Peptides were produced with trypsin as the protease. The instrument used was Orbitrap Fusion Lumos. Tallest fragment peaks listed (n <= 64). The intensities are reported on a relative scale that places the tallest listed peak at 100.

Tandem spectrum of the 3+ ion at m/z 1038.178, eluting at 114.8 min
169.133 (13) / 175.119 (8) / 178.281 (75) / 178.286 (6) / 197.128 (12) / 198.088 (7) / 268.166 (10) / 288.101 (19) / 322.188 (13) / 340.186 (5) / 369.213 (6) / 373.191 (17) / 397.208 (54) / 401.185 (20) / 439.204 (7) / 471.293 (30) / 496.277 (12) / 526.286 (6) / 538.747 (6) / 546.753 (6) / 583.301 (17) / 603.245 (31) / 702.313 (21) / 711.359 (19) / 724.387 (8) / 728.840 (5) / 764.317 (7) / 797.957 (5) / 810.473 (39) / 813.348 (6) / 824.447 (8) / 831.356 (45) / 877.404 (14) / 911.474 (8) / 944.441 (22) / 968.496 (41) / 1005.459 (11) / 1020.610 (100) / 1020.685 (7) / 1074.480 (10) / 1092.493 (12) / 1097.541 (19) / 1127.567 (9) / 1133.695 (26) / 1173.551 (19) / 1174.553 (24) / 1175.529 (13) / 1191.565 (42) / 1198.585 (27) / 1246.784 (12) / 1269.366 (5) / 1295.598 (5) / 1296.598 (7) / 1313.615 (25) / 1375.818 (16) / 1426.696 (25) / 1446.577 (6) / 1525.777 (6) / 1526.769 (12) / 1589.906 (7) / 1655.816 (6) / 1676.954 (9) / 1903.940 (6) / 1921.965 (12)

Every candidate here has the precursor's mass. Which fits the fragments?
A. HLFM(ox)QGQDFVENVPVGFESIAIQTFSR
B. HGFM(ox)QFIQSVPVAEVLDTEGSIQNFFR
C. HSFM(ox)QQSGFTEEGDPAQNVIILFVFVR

The answer is HGFM(ox)QFIQSVPVAEVLDTEGSIQNFFR, option B. Matched b and y ions: 1 for A, 20 for B and 1 for C.

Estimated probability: 99%
Assignments:
ion	m/z
y_1	175.119
int. PVA	268.166
y_2	322.188
int. PVAE	397.208
b_7 2+	439.204
int. PVAEV	496.277
b_9 2+	546.753
y_4	583.301
y_5	711.359
b_6	764.317
y_6	824.447
b_7	877.404
y_7	911.474
y_8	968.496
b_8	1005.459
b_9-H2O	1074.480
b_9	1092.493
y_9	1097.541
b_10-CH4SO	1127.567
b_10-H2O	1173.551
b_10-H2O 13C	1174.553
b_10	1191.565
y_10	1198.585
y_11-H2O	1295.598
y_11-NH3	1296.598
y_11	1313.615
y_12	1426.696
y_13	1525.777
y_17-H2O	1903.940
y_17	1921.965